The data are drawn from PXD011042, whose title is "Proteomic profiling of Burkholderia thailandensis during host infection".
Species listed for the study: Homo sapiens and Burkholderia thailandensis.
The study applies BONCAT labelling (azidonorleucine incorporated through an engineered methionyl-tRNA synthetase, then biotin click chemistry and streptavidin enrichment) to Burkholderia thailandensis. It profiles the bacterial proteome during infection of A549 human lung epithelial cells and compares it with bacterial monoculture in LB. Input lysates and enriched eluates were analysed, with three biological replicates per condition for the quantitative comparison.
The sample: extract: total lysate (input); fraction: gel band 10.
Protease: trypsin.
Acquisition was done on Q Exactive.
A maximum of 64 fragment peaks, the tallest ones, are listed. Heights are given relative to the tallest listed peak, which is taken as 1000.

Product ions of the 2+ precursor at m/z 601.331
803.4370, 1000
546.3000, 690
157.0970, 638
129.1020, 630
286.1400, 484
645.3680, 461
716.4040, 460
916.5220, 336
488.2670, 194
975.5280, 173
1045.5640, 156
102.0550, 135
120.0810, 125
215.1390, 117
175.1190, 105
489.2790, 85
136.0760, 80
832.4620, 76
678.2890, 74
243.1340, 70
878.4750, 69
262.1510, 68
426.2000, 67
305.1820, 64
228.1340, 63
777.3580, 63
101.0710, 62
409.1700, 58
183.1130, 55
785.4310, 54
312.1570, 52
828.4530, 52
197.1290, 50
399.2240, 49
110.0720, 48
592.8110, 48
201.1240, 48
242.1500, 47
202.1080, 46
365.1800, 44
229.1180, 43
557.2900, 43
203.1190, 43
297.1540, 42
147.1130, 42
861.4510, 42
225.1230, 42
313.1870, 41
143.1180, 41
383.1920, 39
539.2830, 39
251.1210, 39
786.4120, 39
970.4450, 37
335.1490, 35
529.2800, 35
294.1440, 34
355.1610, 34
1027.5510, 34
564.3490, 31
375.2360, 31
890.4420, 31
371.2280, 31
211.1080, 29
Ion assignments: 175.1190 (y(1)), 262.1510 (y(2)), 375.2360 (y(3)), 489.2790 (y(4)), 546.3000 (y(5)), 645.3680 (y(6)), 716.4040 (y(7)), 803.4370 (y(8)), 916.5220 (y(9)), 1045.5640 (y(10)), 157.0970 (b(2)), 286.1400 (b(3)), 399.2240 (b(4)), 557.2900 (b(6)), 1027.5510 (b(11)), 785.4310 (y(8)-H2O), 786.4120 (y(8)-NH3), 539.2830 (b(6)-H2O), 129.1020 (a(2)), 371.2280 (a(4)), 183.1130 (int. LS-H2O), 201.1240 (int. LS), 211.1080 (int. VE-H2O), 215.1390 (int. EL-CO), 225.1230 (int. EL-H2O), 228.1340 (int. NL), 229.1180 (int. VE), 243.1340 (int. EL), 102.0550 (immonium E)
Rank 1: GVELSAVGNLSR, almost certain, 99%
Formula: C50H88N16O18 | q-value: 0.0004 | Protein match: TonB-dependent siderophore receptor family protein (C7S16_0599, A0AAW9D3B9) | Location: 595-606 | Observed mass: 1200.647 Da | Order not fixed by the main ion series: G1-V2